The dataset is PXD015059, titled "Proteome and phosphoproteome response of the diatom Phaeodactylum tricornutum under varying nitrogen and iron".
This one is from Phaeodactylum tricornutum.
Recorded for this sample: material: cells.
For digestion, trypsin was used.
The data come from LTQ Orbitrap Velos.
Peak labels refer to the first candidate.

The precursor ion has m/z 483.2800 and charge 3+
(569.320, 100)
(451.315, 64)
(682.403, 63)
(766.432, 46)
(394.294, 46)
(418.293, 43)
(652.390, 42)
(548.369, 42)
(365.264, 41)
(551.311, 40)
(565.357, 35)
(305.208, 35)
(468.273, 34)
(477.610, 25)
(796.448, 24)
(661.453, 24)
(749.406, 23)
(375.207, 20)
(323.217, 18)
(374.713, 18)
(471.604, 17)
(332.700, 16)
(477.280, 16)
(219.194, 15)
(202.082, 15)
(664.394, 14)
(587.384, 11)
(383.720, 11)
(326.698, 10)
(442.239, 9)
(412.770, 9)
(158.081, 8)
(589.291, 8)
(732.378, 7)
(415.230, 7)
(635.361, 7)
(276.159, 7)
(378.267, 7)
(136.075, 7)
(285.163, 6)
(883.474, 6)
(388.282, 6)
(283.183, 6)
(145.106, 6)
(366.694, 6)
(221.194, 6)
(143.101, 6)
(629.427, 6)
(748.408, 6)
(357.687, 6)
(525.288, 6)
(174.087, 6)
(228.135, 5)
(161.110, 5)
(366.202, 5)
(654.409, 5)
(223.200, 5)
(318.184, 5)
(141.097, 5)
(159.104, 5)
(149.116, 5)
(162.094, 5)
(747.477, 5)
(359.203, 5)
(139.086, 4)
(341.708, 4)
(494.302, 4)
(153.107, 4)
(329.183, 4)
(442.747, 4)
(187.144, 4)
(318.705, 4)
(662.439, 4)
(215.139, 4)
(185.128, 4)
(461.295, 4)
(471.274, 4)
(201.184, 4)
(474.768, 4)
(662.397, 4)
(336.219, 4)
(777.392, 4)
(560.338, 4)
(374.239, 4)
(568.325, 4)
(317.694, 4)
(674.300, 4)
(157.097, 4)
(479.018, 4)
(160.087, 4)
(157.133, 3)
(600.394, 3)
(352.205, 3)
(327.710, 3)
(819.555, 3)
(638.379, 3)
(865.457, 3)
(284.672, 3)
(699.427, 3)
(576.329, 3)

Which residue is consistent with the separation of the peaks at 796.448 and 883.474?
The residue matching the gap of 87.026 is serine (S), residue mass 87.032.

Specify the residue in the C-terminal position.
K, lysine.

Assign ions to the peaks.
ion	m/z
y1 +K(+304.21)	451.315
y2 +N	565.357
y2^2	283.183
y3 +S	652.390
y3^2	326.698
y4 +N	766.432
y4^2	383.720
b1 +(+304.21)-Y	468.273
b2 +T	569.320
b3 +I	682.403
b4 +N	796.448
b5 +S	883.474
y3-NH3	635.361
y3-H2O^2	317.694
y3-NH3^2	318.184
y4-NH3	749.406
y4-H2O^2	374.713
y4-NH3^2	375.207
b2-H2O	551.311
b3-H2O	664.394
a3	654.409
precursor-H2O^3	477.280
precursor-NH3^3	477.610
internal NS-CO	174.087
internal TI-CO	187.144
internal NS	202.082
internal TI	215.139
internal IN	228.135
imm Y	136.075
cleaved tag	305.208

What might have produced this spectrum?
(+304.21)-YTINSNK(+304.21) (99%)

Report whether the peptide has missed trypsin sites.
None were missed.

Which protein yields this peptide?
NAD(P)-binding domain-containing protein (PHATRDRAFT_47152, B7G2N7), residues 366 to 372.

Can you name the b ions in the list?
b1, b2, b3, b4 and b5.